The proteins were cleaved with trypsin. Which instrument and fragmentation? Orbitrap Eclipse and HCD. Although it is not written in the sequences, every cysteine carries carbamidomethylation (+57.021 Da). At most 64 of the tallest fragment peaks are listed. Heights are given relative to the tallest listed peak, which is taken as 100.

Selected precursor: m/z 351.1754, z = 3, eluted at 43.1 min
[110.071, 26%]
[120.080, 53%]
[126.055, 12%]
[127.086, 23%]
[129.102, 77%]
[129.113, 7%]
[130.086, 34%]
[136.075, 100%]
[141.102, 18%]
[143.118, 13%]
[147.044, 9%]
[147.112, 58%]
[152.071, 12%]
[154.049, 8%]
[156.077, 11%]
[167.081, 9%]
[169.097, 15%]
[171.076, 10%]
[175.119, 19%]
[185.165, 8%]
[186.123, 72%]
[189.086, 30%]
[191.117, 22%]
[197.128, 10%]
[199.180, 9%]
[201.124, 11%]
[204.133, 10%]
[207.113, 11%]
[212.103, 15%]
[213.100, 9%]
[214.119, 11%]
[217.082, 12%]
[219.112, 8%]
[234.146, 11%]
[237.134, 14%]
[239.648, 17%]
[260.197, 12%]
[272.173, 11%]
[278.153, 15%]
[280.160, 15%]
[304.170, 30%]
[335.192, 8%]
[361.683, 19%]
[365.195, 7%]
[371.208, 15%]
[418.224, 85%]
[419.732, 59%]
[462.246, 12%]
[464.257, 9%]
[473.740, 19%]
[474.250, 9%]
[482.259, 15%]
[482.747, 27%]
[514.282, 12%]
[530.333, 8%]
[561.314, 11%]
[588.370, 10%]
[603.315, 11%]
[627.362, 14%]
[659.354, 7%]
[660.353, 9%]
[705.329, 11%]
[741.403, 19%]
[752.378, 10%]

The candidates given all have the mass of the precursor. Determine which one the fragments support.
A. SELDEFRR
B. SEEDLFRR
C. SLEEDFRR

The answer is A.

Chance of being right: 0.99
Peaks accounted for: 120.080 = F immonium; 129.113 = R immonium; 175.119 = y_1; 189.086 = a_2; 217.082 = b_2; 239.648 = y_3^2+; 304.170 = y_4^2+; 361.683 = y_5^2+; 418.224 = y_6^2+; 473.740 = y_7-H2O^2+; 482.747 = y_7^2+; 705.329 = y_5-NH3